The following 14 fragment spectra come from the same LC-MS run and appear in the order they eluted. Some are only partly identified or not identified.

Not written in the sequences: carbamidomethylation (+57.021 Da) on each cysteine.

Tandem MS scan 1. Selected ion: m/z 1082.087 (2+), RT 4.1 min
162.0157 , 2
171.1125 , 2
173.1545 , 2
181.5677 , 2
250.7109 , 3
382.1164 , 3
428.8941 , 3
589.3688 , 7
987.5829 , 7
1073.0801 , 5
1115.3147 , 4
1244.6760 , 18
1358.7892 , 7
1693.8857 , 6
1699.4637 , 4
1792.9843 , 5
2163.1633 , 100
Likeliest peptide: KNEVTSFIEQGLLDLSITR (possible, 60%)
Interpreted peaks:
162.0157 , 2 n/a
171.1125 , 2 n/a
173.1545 , 2 n/a
181.5677 , 2 n/a
250.7109 , 3 n/a
382.1164 , 3 n/a
428.8941 , 3 n/a
589.3688 , 7 y5+
987.5829 , 7 y9+
1073.0801 , 5 precursor-H2O++
1115.3147 , 4 n/a
1244.6760 , 18 y11+
1358.7892 , 7 n/a
1693.8857 , 6 n/a
1699.4637 , 4 n/a
1792.9843 , 5 n/a
2163.1633 , 100 precursor+

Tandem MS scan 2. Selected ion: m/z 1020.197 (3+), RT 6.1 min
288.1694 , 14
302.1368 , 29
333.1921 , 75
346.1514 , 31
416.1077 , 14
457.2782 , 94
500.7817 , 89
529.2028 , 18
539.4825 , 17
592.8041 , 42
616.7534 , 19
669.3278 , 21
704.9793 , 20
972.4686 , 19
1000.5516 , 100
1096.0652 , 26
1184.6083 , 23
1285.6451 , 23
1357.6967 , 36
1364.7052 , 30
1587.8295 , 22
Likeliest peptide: (pyro)-QPHPQSLTVGGVTSVMDILDPTRLAEWK (possible, 60%)
Interpreted peaks:
288.1694 , 14 n/a
302.1368 , 29 n/a
333.1921 , 75 y2+
346.1514 , 31 b3+
416.1077 , 14 n/a
457.2782 , 94 n/a
500.7817 , 89 y8++
529.2028 , 18 n/a
539.4825 , 17 n/a
592.8041 , 42 b12++
616.7534 , 19 n/a
669.3278 , 21 n/a
704.9793 , 20 n/a
972.4686 , 19 n/a
1000.5516 , 100 y8+
1096.0652 , 26 n/a
1184.6083 , 23 b12+
1285.6451 , 23 b13+
1357.6967 , 36 n/a
1364.7052 , 30 n/a
1587.8295 , 22 y13+

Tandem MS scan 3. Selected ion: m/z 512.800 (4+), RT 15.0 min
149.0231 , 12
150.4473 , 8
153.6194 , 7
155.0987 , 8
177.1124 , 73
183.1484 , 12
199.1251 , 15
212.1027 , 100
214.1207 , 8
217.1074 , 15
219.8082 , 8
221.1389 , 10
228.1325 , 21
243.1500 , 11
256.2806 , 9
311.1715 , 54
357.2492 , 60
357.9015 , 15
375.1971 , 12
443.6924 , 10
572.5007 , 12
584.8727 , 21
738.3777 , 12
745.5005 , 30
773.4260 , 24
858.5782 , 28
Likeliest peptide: INLFNMFPNVIFLKPLK (possible, 60%); alternatively INLFNMFPNVIFIKPLK (unlikely, 30%)
Interpreted peaks for the leading candidate:
149.0231 , 12 n/a
150.4473 , 8 n/a
153.6194 , 7 n/a
155.0987 , 8 n/a
177.1124 , 73 n/a
183.1484 , 12 n/a
199.1251 , 15 n/a
212.1027 , 100 n/a
214.1207 , 8 n/a
217.1074 , 15 n/a
219.8082 , 8 n/a
221.1389 , 10 n/a
228.1325 , 21 b2+
243.1500 , 11 n/a
256.2806 , 9 n/a
311.1715 , 54 internal PNV
357.2492 , 60 y3+
357.9015 , 15 y9+++
375.1971 , 12 n/a
443.6924 , 10 n/a
572.5007 , 12 n/a
584.8727 , 21 y10++
738.3777 , 12 n/a
745.5005 , 30 y6+
773.4260 , 24 n/a
858.5782 , 28 y7+

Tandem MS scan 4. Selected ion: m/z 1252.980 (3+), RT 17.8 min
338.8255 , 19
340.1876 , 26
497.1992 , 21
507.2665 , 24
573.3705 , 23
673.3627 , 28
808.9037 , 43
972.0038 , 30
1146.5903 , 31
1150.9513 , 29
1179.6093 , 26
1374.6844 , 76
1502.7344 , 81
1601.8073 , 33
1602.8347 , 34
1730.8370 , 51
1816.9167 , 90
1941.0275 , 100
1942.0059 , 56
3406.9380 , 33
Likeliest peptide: EMRPIFSQNSIALELSPLEVQDIDTLEDLELAK (probable, 90%)
PTMs: none
Monoisotopic mass: 3755.9179 Da
Bonds covered: 8 of 32
Interpreted peaks:
338.8255 , 19 n/a
340.1876 , 26 internal PLE
497.1992 , 21 n/a
507.2665 , 24 y9-H2O++
573.3705 , 23 y5+
673.3627 , 28 n/a
808.9037 , 43 b14++
972.0038 , 30 n/a
1146.5903 , 31 y10+
1150.9513 , 29 n/a
1179.6093 , 26 n/a
1374.6844 , 76 b12+
1502.7344 , 81 y13+
1601.8073 , 33 y14+
1602.8347 , 34 n/a
1730.8370 , 51 y15+
1816.9167 , 90 b16+
1941.0275 , 100 y17+
1942.0059 , 56 n/a
3406.9380 , 33 n/a

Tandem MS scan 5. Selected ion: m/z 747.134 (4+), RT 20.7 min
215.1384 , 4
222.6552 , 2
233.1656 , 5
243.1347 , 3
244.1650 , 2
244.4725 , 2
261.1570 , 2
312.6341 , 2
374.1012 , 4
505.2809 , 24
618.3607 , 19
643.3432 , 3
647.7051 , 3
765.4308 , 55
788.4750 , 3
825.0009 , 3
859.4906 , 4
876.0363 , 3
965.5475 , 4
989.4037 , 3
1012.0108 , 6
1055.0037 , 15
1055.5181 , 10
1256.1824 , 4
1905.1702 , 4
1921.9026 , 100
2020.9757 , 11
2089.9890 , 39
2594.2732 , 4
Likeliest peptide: IEGVHHEFDSLRGVTEDVSLFIMNLK (possible, 60%)
Interpreted peaks:
215.1384 , 4 a2+
222.6552 , 2 n/a
233.1656 , 5 internal LF-CO
243.1347 , 3 b2+
244.1650 , 2 n/a
244.4725 , 2 n/a
261.1570 , 2 internal LF
312.6341 , 2 n/a
374.1012 , 4 n/a
505.2809 , 24 y4+
618.3607 , 19 y5+
643.3432 , 3 n/a
647.7051 , 3 n/a
765.4308 , 55 y6+
788.4750 , 3 n/a
825.0009 , 3 n/a
859.4906 , 4 n/a
876.0363 , 3 n/a
965.5475 , 4 y8+
989.4037 , 3 n/a
1012.0108 , 6 n/a
1055.0037 , 15 n/a
1055.5181 , 10 n/a
1256.1824 , 4 n/a
1905.1702 , 4 n/a
1921.9026 , 100 b17+
2020.9757 , 11 b18+
2089.9890 , 39 b19-H2O+
2594.2732 , 4 b23-H2O+

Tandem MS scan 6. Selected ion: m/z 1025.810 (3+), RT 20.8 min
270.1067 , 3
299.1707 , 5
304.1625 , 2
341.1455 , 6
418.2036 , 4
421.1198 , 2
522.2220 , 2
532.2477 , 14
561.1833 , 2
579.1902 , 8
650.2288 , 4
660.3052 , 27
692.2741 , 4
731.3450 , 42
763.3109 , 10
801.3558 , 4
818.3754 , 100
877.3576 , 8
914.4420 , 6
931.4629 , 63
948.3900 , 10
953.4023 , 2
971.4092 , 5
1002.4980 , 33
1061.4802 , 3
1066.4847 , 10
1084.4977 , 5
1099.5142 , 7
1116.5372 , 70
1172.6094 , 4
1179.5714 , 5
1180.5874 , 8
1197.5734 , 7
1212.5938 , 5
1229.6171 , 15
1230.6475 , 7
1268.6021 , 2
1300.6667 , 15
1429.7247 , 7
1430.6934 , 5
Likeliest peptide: AESAYSFNTLIASCMEALNALSAQNNER (confident, 99%)
PTMs: only the fixed ones
Monoisotopic mass: 3074.4073 Da
Bonds covered: 17 of 27
Organism: Helicobacter pylori
Interpreted peaks:
270.1067 , 3 b3-H2O+
299.1707 , 5 internal ALN
304.1625 , 2 y2+
341.1455 , 6 b4-H2O+
418.2036 , 4 y3+
421.1198 , 2 internal CME
522.2220 , 2 b5+
532.2477 , 14 y4+
561.1833 , 2 n/a
579.1902 , 8 n/a
650.2288 , 4 n/a
660.3052 , 27 y5+
692.2741 , 4 n/a
731.3450 , 42 y6+
763.3109 , 10 n/a
801.3558 , 4 y7-NH3+
818.3754 , 100 y7+
877.3576 , 8 n/a
914.4420 , 6 y8-NH3+
931.4629 , 63 y8+
948.3900 , 10 n/a
953.4023 , 2 b9-H2O+
971.4092 , 5 b9+
1002.4980 , 33 y9+
1061.4802 , 3 n/a
1066.4847 , 10 b10-H2O+
1084.4977 , 5 b10+
1099.5142 , 7 y10-NH3+
1116.5372 , 70 y10+
1172.6094 , 4 n/a
1179.5714 , 5 b11-H2O+
1180.5874 , 8 n/a
1197.5734 , 7 b11+
1212.5938 , 5 y11-NH3+
1229.6171 , 15 y11+
1230.6475 , 7 n/a
1268.6021 , 2 b12+
1300.6667 , 15 y12+
1429.7247 , 7 y13+
1430.6934 , 5 n/a

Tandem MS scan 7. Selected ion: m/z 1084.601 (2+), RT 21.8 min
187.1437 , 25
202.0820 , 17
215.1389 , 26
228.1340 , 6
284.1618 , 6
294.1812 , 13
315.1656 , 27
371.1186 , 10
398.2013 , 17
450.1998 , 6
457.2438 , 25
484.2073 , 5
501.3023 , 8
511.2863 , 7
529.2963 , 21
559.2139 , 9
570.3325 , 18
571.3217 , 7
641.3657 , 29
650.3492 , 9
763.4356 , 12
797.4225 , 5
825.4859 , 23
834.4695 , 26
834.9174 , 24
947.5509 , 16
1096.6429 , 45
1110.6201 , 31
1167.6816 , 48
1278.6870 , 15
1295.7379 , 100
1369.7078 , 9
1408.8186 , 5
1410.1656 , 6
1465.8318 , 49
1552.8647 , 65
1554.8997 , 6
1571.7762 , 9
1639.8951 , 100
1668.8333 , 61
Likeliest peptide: TISNLSSGIQASALALALYFK (confident, 99%)
PTMs: none
Monoisotopic mass: 2167.1889 Da
Bonds covered: 13 of 20
Organism: Helicobacter pylori
Interpreted peaks:
187.1437 , 25 a2+
202.0820 , 17 internal SN
215.1389 , 26 b2+
228.1340 , 6 internal NL
284.1618 , 6 b3-H2O+
294.1812 , 13 y2+
315.1656 , 27 internal ISN
371.1186 , 10 n/a
398.2013 , 17 b4-H2O+
450.1998 , 6 n/a
457.2438 , 25 y3+
484.2073 , 5 n/a
501.3023 , 8 a5+
511.2863 , 7 b5-H2O+
529.2963 , 21 b5+
559.2139 , 9 n/a
570.3325 , 18 y4+
571.3217 , 7 n/a
641.3657 , 29 y5+
650.3492 , 9 n/a
763.4356 , 12 n/a
797.4225 , 5 n/a
825.4859 , 23 y7+
834.4695 , 26 n/a
834.9174 , 24 n/a
947.5509 , 16 n/a
1096.6429 , 45 y10+
1110.6201 , 31 n/a
1167.6816 , 48 y11+
1278.6870 , 15 n/a
1295.7379 , 100 y12+
1369.7078 , 9 n/a
1408.8186 , 5 y13+
1410.1656 , 6 n/a
1465.8318 , 49 y14+
1552.8647 , 65 y15+
1554.8997 , 6 n/a
1571.7762 , 9 n/a
1639.8951 , 100 y16+
1668.8333 , 61 n/a
Looks chimeric with: IDDGTPSDCVYLAINELFK/2 at m/z 1085.52, with y5+ (650.3492) | y6+ (763.4356) | y7+ (834.4695) | y8+ (947.5509) | y9+ (1110.6201) | y13+ (1571.7762) | y14+ (1668.8333)

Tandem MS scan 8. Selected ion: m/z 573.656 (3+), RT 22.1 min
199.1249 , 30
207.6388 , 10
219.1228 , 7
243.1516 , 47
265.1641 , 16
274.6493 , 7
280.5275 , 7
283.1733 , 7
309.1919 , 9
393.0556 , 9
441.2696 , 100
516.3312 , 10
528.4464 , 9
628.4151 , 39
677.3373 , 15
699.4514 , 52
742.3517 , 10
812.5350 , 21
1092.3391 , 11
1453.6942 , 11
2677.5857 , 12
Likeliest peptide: ETPSMTLFIALNLIR (possible, 60%)
Interpreted peaks:
199.1249 , 30 n/a
207.6388 , 10 n/a
219.1228 , 7 n/a
243.1516 , 47 n/a
265.1641 , 16 n/a
274.6493 , 7 n/a
280.5275 , 7 n/a
283.1733 , 7 n/a
309.1919 , 9 n/a
393.0556 , 9 n/a
441.2696 , 100 n/a
516.3312 , 10 n/a
528.4464 , 9 n/a
628.4151 , 39 y5+
677.3373 , 15 internal PSMTLF
699.4514 , 52 y6+
742.3517 , 10 b7-H2O+
812.5350 , 21 y7+
1092.3391 , 11 n/a
1453.6942 , 11 n/a
2677.5857 , 12 n/a

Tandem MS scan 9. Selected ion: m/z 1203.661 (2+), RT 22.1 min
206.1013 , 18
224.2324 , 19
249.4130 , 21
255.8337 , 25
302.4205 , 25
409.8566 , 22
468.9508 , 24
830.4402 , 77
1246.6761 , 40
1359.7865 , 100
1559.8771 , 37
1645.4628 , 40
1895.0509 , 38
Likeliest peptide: GLNNIYTATVLAFVVGAQEAAKR (possible, 60%)
Interpreted peaks:
206.1013 , 18 n/a
224.2324 , 19 n/a
249.4130 , 21 n/a
255.8337 , 25 n/a
302.4205 , 25 n/a
409.8566 , 22 n/a
468.9508 , 24 n/a
830.4402 , 77 y8+
1246.6761 , 40 y12+
1359.7865 , 100 y13+
1559.8771 , 37 y15+
1645.4628 , 40 n/a
1895.0509 , 38 y18+

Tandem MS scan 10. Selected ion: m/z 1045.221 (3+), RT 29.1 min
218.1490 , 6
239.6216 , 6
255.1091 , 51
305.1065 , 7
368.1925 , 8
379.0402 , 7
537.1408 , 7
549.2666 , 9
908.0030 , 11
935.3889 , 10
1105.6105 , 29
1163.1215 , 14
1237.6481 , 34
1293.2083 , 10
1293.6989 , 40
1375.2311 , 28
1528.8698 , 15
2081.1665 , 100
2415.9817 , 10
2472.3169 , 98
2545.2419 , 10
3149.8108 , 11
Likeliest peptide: NASLYLFDEPVAGIDPIAREEIFELIAK (probable, 90%)
PTMs: none
Monoisotopic mass: 3132.6383 Da
Bonds covered: 7 of 27
Interpreted peaks:
218.1490 , 6 y2+
239.6216 , 6 n/a
255.1091 , 51 b3-H2O+
305.1065 , 7 n/a
368.1925 , 8 b4-H2O+
379.0402 , 7 n/a
537.1408 , 7 n/a
549.2666 , 9 b5+
908.0030 , 11 n/a
935.3889 , 10 n/a
1105.6105 , 29 y20++
1163.1215 , 14 y21++
1237.6481 , 34 n/a
1293.2083 , 10 y23++
1293.6989 , 40 n/a
1375.2311 , 28 n/a
1528.8698 , 15 y13+
2081.1665 , 100 y19+
2415.9817 , 10 n/a
2472.3169 , 98 y22+
2545.2419 , 10 n/a
3149.8108 , 11 n/a

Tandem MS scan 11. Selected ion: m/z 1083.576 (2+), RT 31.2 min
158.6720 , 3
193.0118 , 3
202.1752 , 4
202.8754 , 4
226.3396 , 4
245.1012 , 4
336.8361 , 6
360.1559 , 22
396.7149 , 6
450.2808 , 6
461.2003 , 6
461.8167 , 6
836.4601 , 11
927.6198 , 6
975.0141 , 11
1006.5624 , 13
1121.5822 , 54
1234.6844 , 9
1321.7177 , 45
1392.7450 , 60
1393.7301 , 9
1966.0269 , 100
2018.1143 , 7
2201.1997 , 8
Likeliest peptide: VTPFDTLASIDAVVASEFRK (probable, 90%)
PTMs: none
Monoisotopic mass: 2165.1368 Da
Bonds covered: 8 of 19
Interpreted peaks:
158.6720 , 3 n/a
193.0118 , 3 n/a
202.1752 , 4 n/a
202.8754 , 4 n/a
226.3396 , 4 n/a
245.1012 , 4 n/a
336.8361 , 6 n/a
360.1559 , 22 internal PFD
396.7149 , 6 n/a
450.2808 , 6 y3+
461.2003 , 6 internal TPFD
461.8167 , 6 n/a
836.4601 , 11 y7+
927.6198 , 6 n/a
975.0141 , 11 y18-NH3++
1006.5624 , 13 y9+
1121.5822 , 54 y10+
1234.6844 , 9 y11+
1321.7177 , 45 y12+
1392.7450 , 60 y13+
1393.7301 , 9 n/a
1966.0269 , 100 y18+
2018.1143 , 7 n/a
2201.1997 , 8 n/a

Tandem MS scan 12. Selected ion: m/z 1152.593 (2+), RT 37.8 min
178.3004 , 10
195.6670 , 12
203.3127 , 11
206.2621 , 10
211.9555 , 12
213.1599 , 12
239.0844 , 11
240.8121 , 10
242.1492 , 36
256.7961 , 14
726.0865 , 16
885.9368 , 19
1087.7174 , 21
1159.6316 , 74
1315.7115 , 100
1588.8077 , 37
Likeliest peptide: IQLDM(ox)VSWGVGSDLLADIIDK (possible, 60%)
Interpreted peaks:
178.3004 , 10 n/a
195.6670 , 12 n/a
203.3127 , 11 n/a
206.2621 , 10 n/a
211.9555 , 12 n/a
213.1599 , 12 n/a
239.0844 , 11 n/a
240.8121 , 10 n/a
242.1492 , 36 b2+
256.7961 , 14 n/a
726.0865 , 16 n/a
885.9368 , 19 n/a
1087.7174 , 21 n/a
1159.6316 , 74 y11+
1315.7115 , 100 y13+
1588.8077 , 37 y15+

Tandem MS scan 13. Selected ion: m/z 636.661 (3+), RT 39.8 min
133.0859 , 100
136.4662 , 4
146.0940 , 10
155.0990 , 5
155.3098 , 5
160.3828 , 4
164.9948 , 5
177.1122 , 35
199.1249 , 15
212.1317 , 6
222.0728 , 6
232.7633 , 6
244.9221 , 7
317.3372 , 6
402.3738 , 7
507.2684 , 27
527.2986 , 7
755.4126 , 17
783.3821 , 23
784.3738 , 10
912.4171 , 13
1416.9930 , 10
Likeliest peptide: DLLHLYLQEFEANFR (probable, 90%)
PTMs: none
Monoisotopic mass: 1906.9577 Da
Bonds covered: 4 of 14
Interpreted peaks:
133.0859 , 100 n/a
136.4662 , 4 n/a
146.0940 , 10 n/a
155.0990 , 5 n/a
155.3098 , 5 n/a
160.3828 , 4 n/a
164.9948 , 5 n/a
177.1122 , 35 n/a
199.1249 , 15 n/a
212.1317 , 6 n/a
222.0728 , 6 n/a
232.7633 , 6 n/a
244.9221 , 7 n/a
317.3372 , 6 n/a
402.3738 , 7 n/a
507.2684 , 27 y4+
527.2986 , 7 internal LHLY
755.4126 , 17 b6+
783.3821 , 23 y6+
784.3738 , 10 n/a
912.4171 , 13 y7+
1416.9930 , 10 n/a

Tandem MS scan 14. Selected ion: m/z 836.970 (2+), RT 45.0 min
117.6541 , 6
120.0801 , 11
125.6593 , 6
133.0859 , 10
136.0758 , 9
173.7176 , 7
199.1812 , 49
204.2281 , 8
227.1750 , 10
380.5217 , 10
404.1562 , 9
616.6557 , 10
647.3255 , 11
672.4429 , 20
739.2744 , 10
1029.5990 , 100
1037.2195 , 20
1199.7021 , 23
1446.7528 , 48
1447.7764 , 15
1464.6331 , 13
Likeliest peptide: LISCGIDELLALISR (probable, 90%)
PTMs: only the fixed ones
Monoisotopic mass: 1671.9229 Da
Bonds covered: 4 of 14
Organism: Helicobacter pylori
Interpreted peaks:
117.6541 , 6 n/a
120.0801 , 11 n/a
125.6593 , 6 n/a
133.0859 , 10 n/a
136.0758 , 9 n/a
173.7176 , 7 n/a
199.1812 , 49 a2+
204.2281 , 8 n/a
227.1750 , 10 b2+
380.5217 , 10 n/a
404.1562 , 9 n/a
616.6557 , 10 n/a
647.3255 , 11 n/a
672.4429 , 20 y6+
739.2744 , 10 n/a
1029.5990 , 100 y9+
1037.2195 , 20 n/a
1199.7021 , 23 y11+
1446.7528 , 48 y13+
1447.7764 , 15 n/a
1464.6331 , 13 n/a

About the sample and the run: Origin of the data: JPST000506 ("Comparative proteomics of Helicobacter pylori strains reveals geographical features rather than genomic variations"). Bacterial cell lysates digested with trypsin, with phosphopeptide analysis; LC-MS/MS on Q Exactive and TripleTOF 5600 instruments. Recorded for this sample: organism: Helicobacter pylori. Proteolysis was carried out with trypsin.